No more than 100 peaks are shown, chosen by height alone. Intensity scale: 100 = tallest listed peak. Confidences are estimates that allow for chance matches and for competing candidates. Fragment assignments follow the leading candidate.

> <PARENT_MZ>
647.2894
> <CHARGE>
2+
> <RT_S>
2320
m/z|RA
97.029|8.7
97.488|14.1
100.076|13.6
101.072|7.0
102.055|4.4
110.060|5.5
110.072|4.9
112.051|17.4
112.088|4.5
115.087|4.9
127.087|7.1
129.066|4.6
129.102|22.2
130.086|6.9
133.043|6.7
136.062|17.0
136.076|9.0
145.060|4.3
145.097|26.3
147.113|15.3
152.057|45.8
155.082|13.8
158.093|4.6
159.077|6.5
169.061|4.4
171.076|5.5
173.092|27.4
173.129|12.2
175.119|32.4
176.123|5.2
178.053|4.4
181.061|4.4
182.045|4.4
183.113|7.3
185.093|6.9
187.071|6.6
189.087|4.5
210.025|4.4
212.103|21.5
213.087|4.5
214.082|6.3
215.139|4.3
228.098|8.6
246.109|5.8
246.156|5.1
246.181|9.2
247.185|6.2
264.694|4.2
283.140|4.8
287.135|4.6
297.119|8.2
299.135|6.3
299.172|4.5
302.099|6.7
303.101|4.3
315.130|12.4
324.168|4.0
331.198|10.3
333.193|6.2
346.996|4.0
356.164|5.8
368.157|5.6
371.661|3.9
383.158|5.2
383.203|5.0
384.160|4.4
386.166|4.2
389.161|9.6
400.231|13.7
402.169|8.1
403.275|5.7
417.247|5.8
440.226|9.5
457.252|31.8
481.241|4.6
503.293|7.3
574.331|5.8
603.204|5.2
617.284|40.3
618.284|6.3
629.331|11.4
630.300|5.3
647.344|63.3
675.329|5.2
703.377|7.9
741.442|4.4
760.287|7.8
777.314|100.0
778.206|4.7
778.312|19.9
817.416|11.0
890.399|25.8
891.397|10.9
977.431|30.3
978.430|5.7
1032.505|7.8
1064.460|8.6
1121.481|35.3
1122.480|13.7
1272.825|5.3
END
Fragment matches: 101.072 (int. GA-CO), 112.088 (imm. R-NH3), 129.066 (int. GA), 133.043 (imm. C(cam)), 145.060 (int. GS), 145.097 (a2), 155.082 (b2-H2O), 158.093 (y1-NH3), 159.077 (int. TG), 173.092 (b2), 175.119 (y1), 176.123 (y1 isotope), 212.103 (b3-H2O), 228.098 (int. TGS-H2O), 246.109 (int. TGS), 246.156 (y2), 283.140 (int. GPGA), 299.135 (b4-H2O), 383.203 (y4-NH3), 386.166 (b5-H2O), 389.161 (y7 2+), 400.231 (y4), 440.226 (y5-NH3), 457.252 (y5), 617.284 (y6), 618.284 (y6 isotope), 760.287 (y7-NH3), 777.314 (y7), 778.312 (y7 isotope), 890.399 (y8), 891.397 (y8 isotope), 977.431 (y9), 978.430 (y9 isotope), 1064.460 (y10), 1121.481 (y11), 1122.480 (y11 isotope)
Leading candidate: ATGSSIC[+57.0215]C[+57.0215]GPGAR, confident
Modifications: carbamidomethylation on C7 and carbamidomethylation on C8
Monoisotopic mass: 1292.5602 Da
Share of listed intensity explained: 51%
Stretches of unproven order: A1-T2, P10-G11

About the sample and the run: Recorded for this sample: organism: Montipora capitata; material: coral tissue and skeletal matrix. Proteins were cut into peptides with trypsin. Acquisition: HCD on Q Exactive.